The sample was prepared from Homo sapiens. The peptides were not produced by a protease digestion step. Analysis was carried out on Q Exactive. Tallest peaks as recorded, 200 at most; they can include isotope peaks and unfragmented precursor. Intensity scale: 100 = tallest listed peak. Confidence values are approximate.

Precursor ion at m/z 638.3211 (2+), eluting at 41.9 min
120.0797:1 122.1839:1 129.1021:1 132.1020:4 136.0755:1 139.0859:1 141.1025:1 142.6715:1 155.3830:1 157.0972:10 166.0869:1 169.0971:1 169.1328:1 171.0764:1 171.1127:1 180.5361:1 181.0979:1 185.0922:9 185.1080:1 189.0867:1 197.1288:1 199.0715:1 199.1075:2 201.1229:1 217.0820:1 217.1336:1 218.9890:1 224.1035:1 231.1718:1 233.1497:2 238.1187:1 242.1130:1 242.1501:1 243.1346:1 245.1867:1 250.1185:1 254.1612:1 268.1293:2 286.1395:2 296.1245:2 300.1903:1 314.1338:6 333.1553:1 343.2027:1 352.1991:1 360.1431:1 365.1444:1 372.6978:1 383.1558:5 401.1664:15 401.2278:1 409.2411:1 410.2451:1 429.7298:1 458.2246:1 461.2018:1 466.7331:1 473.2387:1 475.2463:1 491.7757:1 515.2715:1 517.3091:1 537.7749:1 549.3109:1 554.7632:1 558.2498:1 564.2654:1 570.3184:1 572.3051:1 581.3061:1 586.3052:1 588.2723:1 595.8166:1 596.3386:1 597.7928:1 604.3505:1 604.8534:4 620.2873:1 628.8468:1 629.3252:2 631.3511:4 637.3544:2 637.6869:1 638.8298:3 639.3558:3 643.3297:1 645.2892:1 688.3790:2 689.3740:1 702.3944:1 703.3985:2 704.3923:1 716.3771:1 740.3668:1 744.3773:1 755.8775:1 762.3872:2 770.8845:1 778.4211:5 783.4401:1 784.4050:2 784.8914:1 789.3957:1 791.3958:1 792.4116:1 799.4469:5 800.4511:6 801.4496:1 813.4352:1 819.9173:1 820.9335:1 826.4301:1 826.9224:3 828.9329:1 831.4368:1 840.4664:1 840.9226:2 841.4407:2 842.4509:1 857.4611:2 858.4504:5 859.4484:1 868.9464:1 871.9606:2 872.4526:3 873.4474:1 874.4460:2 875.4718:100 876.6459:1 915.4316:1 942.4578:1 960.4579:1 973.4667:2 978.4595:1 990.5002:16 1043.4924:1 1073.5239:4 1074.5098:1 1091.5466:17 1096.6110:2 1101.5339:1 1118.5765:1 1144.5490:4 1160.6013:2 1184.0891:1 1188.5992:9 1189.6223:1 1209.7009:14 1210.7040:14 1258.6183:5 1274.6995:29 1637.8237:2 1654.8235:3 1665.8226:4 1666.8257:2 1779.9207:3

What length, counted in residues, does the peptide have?
Its length is 11 residues.

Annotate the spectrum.
120.0797 → imm(F)
132.1020 → y1
157.0972 → a2
171.1127 → PT-CO internal
181.0979 → PT-H2O internal
185.0922 → b2
189.0867 → TD-CO internal
199.0715 → TD-H2O internal
199.1075 → PT internal
217.0820 → TD internal
233.1497 → y2
268.1293 → b3-H2O
286.1395 → b3
296.1245 → PTD-H2O internal
314.1338 → PTD internal
383.1558 → b4-H2O
401.1664 → b4
429.7298 → y7-NH3++
458.2246 → b8++
461.2018 → TDPF internal
515.2715 → PFNR internal
517.3091 → y4
631.3511 → y5
643.3297 → PFNRQ internal
645.2892 → b6
744.3773 → PFNRQT internal
778.4211 → y6
857.4611 → y7-H2O
858.4504 → y7-NH3
859.4484 → y7-NH3 isotope
875.4718 → y7
915.4316 → b8
973.4667 → y8-NH3
990.5002 → y8
1043.4924 → b9
1091.5466 → y9
1188.5992 → y10

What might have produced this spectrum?
SPTDPFNRQTL (0.99)

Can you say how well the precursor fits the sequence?
The expected m/z is 638.3200, making the error +1.7 ppm.

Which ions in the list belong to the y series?
y1, y2, y4, y5, y6, y7, y8, y9 and y10.

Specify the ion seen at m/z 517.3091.
You are looking at y4 at m/z 517.3091, which corresponds to the last 4 residues (RQTL), charge 1+.